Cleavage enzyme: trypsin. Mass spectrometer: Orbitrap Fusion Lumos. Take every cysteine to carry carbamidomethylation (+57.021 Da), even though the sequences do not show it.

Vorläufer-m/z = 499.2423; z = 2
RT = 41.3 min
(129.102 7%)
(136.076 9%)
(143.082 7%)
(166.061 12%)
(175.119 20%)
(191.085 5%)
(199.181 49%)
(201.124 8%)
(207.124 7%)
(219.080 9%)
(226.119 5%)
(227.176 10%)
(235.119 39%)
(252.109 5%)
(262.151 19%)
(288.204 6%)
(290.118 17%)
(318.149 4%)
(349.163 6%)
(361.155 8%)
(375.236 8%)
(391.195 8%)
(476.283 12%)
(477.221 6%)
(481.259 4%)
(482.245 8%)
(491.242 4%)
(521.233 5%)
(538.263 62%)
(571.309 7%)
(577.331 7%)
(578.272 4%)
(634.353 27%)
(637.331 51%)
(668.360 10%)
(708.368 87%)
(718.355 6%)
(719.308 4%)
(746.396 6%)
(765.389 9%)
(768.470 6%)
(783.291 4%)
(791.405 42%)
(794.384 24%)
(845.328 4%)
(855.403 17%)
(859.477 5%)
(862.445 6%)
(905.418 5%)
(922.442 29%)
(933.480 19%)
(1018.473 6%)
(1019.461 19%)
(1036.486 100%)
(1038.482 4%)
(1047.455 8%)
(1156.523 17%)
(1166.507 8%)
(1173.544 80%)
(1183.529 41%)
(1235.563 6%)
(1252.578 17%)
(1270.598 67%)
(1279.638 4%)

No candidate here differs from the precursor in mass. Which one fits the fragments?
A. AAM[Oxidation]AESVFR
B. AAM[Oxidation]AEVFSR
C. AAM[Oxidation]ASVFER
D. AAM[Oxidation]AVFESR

D; AAM[Oxidation]AVFESR. Tally of matched b and y ions: 7 for A, 8 for B, 7 for C and 10 for D.

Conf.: very strong, 99%
Marked peaks: 175.119 y_1 | 262.151 y_2 | 391.195 y_3 | 538.263 y_4 | 637.331 y_5 | 708.368 y_6 | 855.403 y_7 | 143.082 b_2 | 290.118 b_3 | 361.155 b_4 | 521.233 y_4-NH3 | 791.405 y_7-CH4SO | 862.445 y_8-CH4SO | 226.119 b_3-CH4SO | 318.149 internal M[Oxidation]AV
Apparently also in the isolation window: LLPHNQCGTTSIR (3+), giving 227.176 b_2 | 288.204 y_2 | 375.236 y_3 | 476.283 y_4 | 577.331 y_5 | 634.353 y_6 | 794.384 y_7 | 922.442 y_8 | 1036.486 y_9 | 1173.544 y_10 | 1270.598 y_11